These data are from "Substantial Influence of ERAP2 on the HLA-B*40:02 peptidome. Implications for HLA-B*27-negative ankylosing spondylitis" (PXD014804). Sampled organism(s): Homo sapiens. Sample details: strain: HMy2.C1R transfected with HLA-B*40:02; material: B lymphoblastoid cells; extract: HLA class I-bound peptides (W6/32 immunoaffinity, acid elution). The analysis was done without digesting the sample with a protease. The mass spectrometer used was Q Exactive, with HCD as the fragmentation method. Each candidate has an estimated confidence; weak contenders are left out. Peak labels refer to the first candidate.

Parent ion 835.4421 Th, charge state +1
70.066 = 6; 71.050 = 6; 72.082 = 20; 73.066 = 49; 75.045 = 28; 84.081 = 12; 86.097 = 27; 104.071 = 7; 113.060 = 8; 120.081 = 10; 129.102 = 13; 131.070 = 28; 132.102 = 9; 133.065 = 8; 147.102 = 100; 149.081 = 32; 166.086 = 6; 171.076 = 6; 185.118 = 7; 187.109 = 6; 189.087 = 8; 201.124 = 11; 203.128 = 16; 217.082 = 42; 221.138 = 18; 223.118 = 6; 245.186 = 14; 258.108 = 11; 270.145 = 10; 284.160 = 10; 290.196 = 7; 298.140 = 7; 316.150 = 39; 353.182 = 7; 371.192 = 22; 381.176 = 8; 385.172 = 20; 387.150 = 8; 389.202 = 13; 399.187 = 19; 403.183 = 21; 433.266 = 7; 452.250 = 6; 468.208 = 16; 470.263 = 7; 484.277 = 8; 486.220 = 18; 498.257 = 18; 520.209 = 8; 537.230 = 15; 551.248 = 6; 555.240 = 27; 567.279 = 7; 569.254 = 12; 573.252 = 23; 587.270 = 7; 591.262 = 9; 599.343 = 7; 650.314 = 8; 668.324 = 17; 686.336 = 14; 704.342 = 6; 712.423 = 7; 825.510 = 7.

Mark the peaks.
y1 +L = 132.102; y2 +L = 245.186; y4 +TS = 433.266; b2 +SE = 217.082; b3 +V = 316.150; b4 +S = 403.183; b6 +TS = 591.262; b7 +L = 704.342; b4-H2O = 385.172; b5-H2O = 486.220; b6-H2O = 573.252; b7-H2O = 686.336; a2 = 189.087; internal STSL = 389.202; imm V = 72.082; imm L/I = 86.097

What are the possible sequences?
#1 SEVSTSLL | near certain, 98%

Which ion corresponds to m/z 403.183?
m/z 403.183 = b4; the first 4 residues (SEVS), charge 1+.

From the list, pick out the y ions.
y1, y2 and y4.

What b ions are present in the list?
b2, b3, b4, b6 and b7.